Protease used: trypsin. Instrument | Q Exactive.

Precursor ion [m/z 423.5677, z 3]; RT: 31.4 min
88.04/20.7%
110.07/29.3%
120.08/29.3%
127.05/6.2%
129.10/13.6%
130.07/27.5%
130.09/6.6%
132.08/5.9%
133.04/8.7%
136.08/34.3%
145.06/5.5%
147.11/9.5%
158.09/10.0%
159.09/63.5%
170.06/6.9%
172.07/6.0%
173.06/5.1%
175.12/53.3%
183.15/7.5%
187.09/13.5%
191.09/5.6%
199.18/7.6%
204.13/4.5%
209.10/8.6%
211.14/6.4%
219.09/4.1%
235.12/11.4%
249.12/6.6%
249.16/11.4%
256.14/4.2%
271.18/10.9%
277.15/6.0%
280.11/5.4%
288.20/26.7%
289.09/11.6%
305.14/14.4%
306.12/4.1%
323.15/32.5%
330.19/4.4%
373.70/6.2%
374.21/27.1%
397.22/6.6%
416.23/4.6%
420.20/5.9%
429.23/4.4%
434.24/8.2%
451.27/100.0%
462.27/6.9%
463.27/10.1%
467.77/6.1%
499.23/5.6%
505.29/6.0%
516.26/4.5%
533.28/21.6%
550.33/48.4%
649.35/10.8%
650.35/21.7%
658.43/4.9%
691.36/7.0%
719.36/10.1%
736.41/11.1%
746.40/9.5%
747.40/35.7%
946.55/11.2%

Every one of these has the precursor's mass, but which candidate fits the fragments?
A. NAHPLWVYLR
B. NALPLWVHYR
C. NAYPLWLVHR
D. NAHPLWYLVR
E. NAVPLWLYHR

Final answer: A, NAHPLWVYLR.

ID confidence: confident
Peak assignments:
110.07	H immonium
136.08	Y immonium
158.09	a2
159.09	W immonium
175.12	y1
183.15	int PL-CO
209.10	int AH
211.14	int PL
235.12	int HP
249.16	int YL-CO
271.18	y2-NH3
277.15	int YL
288.20	y2
305.14	b3-H2O
306.12	b3-NH3
323.15	b3
397.22	int PLW
420.20	b4
434.24	y3-NH3
451.27	y3
505.29	a5
516.26	b5-NH3
533.28	b5
550.33	y4
691.36	a6
719.36	b6
736.41	y5
946.55	y7